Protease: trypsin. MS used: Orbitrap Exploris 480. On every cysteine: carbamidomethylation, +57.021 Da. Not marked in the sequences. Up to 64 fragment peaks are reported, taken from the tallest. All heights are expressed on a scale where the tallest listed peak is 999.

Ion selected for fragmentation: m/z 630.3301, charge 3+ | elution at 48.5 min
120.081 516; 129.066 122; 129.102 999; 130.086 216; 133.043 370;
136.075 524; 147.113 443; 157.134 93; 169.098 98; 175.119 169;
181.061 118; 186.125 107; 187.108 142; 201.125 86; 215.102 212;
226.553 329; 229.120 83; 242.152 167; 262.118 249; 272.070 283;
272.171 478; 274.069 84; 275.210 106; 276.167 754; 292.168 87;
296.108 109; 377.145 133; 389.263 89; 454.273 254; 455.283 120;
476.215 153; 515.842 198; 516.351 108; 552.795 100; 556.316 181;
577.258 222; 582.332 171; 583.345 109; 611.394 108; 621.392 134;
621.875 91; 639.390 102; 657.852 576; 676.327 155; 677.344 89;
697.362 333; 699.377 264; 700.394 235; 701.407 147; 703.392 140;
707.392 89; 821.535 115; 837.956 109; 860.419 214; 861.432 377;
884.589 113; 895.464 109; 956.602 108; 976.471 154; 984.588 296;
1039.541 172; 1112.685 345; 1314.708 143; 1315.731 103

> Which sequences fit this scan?
VDFNVPLKDGKVADDTR (high, 99%)

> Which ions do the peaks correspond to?
* 276.167 = y2
* 657.852 = y12++
* 120.081 = F immonium
* 861.432 = y8
* 577.258 = y5
* 215.102 = b2
* 175.119 = y1
* 676.327 = y6
* 976.471 = y9
* 476.215 = b4
* 1314.708 = y12
* 187.108 = a2
* 377.145 = int DFN
* 837.956 = y15++
* 895.464 = y16++
* 552.795 = y10++
* 707.392 = y13++